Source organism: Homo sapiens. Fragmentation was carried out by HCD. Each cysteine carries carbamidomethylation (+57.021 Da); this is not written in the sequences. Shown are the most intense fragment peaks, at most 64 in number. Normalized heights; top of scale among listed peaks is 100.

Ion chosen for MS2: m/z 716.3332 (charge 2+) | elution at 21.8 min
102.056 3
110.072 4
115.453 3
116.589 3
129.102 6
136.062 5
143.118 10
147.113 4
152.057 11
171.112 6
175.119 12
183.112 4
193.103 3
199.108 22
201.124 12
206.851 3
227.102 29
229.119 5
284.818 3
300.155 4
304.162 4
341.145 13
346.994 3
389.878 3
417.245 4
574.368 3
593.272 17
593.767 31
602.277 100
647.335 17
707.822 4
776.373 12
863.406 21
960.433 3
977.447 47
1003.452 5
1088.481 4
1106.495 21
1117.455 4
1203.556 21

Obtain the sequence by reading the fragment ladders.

The precursor at m/z 716.3332 with charge 2+ has a neutral mass of 1430.652 Da.

We read the y series from the C-terminus, starting from water plus a proton (19.018):
y1 175.119: +156.101 = R
y2 304.162: +129.043 = E
y3 417.245: +113.083 = L/I
y5 647.335: +230.090 = possibly E + T, or M + V
y6 776.373: +129.038 = E
y7 863.406: +87.033 = S
y8 977.447: +114.041 = N
y9 1106.495: +129.048 = E
y10 1203.556: +97.061 = P
Mass difference, last y ion to MH+: 228.10 = possibly D + L/I, or E + V, or M + P, or N + N

What the steps support is [228.10]PENSE[230.090]LER; they leave the rest open. Read L as L or I.

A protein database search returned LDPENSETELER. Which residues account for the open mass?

228.10 = LD (calculated 228.111)
230.090 = TE (calculated 230.090)
Total: 1430.653 Da calculated, 1430.652 Da from the precursor.

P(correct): 99%
Interpreted peaks: 102.056 is imm(E); 175.119 is y1; 199.108 is PE-CO internal; 201.124 is a2; 227.102 is PE internal; 229.119 is b2; 304.162 is y2; 341.145 is PEN internal; 417.245 is y3; 593.272 is y10-H2O^2; 593.767 is y10-NH3^2; 602.277 is y10^2; 647.335 is y5; 707.822 is precursor-NH3^2; 776.373 is y6; 863.406 is y7; 960.433 is y8-NH3; 977.447 is y8; 1088.481 is y9-H2O; 1106.495 is y9; 1203.556 is y10